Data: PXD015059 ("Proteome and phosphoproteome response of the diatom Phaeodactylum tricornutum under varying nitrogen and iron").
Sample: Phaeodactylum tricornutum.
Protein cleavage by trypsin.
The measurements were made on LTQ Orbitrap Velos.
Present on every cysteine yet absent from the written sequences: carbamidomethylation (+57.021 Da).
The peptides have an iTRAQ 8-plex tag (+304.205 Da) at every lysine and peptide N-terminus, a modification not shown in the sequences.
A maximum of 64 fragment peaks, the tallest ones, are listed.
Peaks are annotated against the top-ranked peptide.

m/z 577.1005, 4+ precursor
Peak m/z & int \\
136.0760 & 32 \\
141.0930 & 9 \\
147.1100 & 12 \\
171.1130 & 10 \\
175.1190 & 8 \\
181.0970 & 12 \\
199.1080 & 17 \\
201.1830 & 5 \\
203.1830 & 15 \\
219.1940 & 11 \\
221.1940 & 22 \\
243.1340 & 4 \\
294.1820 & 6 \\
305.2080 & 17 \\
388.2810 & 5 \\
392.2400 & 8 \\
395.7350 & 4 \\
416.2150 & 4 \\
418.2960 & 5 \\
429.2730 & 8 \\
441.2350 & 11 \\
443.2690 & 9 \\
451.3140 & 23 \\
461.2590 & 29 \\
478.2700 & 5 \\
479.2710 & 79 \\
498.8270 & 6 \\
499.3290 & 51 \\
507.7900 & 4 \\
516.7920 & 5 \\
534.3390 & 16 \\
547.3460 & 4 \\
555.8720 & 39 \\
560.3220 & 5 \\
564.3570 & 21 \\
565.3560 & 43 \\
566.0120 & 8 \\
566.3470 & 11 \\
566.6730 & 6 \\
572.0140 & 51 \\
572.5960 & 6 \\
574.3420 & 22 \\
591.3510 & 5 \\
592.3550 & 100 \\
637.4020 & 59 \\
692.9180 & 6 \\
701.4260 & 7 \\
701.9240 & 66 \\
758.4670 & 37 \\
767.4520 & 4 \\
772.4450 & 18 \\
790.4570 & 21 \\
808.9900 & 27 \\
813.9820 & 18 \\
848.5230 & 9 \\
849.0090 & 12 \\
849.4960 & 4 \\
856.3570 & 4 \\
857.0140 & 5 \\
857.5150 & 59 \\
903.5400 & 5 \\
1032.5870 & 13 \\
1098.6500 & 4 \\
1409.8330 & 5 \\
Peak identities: 451.3140 is y1; 565.3560 is y2; 499.3290 is y3++; 555.8720 is y4++; 637.4020 is y5++; 701.9240 is y6++; 758.4670 is y7++; 808.9900 is y8++; 857.5150 is y9++; 572.0140 is y9+++; 392.2400 is b1; 479.2710 is b2; 592.3550 is b3; 790.4570 is b5; 903.5400 is b6; 1032.5870 is b7; 547.3460 is y2-H2O; 692.9180 is y6-H2O++; 849.0090 is y9-NH3++; 461.2590 is b2-H2O; 574.3420 is b3-H2O; 772.4450 is b5-H2O; 564.3570 is a3; 572.5960 is prec-H2O++++; 171.1130 is int(PT-CO); 181.0970 is int(PT-H2O); 199.1080 is int(PT); 243.1340 is int(IE); 136.0760 is imm Y; 305.2080 is cleaved tag
Plausible peptides:
1. SSIPTIEYLKNK, very high, 99%
Elemental formula: C84[13C]21H177N24[15N]3O29; Monoisotopic mass: 2304.3821 Da; Matched intensity: 77%; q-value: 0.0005; Measured neutral mass: 2304.373 Da